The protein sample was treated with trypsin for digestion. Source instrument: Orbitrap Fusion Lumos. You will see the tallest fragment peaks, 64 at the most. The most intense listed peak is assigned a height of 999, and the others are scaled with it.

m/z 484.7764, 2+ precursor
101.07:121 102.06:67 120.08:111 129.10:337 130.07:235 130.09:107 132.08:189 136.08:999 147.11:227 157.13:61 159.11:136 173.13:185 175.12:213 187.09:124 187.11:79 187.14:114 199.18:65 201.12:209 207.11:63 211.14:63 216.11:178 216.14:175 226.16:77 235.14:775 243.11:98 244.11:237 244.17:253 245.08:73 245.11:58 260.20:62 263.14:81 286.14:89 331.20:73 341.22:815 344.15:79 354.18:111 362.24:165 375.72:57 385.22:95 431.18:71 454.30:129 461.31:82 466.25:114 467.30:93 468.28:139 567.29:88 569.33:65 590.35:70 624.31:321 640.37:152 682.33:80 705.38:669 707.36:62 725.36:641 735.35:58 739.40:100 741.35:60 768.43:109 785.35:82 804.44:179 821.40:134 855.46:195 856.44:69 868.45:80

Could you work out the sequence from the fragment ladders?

The precursor sits at m/z 484.7764 with charge 2+, so the neutral mass is 967.538 Da.

Start at 19.018 (water plus a proton) and follow the y series from the C-terminus:
y1 147.11: +128.09 = K
y2 244.17: +97.06 = P
y3 341.22: +97.05 = P
y4 454.30: +113.08 = L/I
y5 569.33: +115.03 = D
y6 640.37: +71.04 = A
y7 768.43: +128.06 = Q
y8 855.46: +87.03 = S
Remainder from the last y ion to MH+: 113.09 = L/I

matched_peptide = LSQADLPPK; calculated_mass = 967.534 Da. Telling L from I takes more than these masses.

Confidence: 0.99
Marked peaks: immonium Q = 101.07; y1-H2O = 129.10; y1-NH3 = 130.09; y1 = 147.11; a2 = 173.13; b2 = 201.12; y2-H2O = 226.16; y2 = 244.17; y3 = 341.22; y7-H2O²⁺ = 375.72; y4 = 454.30; y5 = 569.33; y6 = 640.37; y7 = 768.43; y8 = 855.46